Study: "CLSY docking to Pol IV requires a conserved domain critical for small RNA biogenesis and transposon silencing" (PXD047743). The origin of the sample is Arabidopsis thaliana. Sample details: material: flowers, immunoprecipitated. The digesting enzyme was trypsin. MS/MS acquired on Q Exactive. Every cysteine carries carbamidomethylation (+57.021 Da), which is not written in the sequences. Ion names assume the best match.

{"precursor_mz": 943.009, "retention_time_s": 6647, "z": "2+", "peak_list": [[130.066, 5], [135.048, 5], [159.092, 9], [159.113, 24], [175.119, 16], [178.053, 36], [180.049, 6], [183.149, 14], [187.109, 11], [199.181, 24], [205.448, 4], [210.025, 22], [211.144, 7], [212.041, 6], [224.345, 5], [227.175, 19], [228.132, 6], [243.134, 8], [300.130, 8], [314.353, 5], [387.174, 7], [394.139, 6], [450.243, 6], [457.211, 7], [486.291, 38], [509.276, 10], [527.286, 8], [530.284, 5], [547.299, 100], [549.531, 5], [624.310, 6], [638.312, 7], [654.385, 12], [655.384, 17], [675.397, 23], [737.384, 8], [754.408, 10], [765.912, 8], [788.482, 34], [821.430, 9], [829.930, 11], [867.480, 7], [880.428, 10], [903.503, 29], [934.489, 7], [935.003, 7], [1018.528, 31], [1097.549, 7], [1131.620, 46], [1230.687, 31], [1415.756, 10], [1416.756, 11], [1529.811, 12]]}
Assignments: 175.119 (y1), 450.243 (y3), 547.299 (y4), 675.397 (y5), 788.482 (y6), 903.503 (y7), 1018.528 (y8), 1131.620 (y9), 1230.687 (y10), 1415.756 (y12), 1529.811 (y13), 829.930 (y14^2), 227.175 (b2), 527.286 (b5), 754.408 (b7), 867.480 (b8), 1097.549 (b10), 821.430 (y14-17^2), 509.276 (b5-18), 638.312 (b6-17), 737.384 (b7-17), 199.181 (a2), 934.489 (prec-17^2), 243.134 (internal LE), 300.130 (internal NGQ), 1416.756 (y12 13C)
Top hit: LLENGQVLDDIKPFQR, secure
Formula: C84H137N23O26
Calculated mass: 1884.0105 Da
Explained intensity: 63%
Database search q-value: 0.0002
Residues whose order the peaks leave open: F14-Q15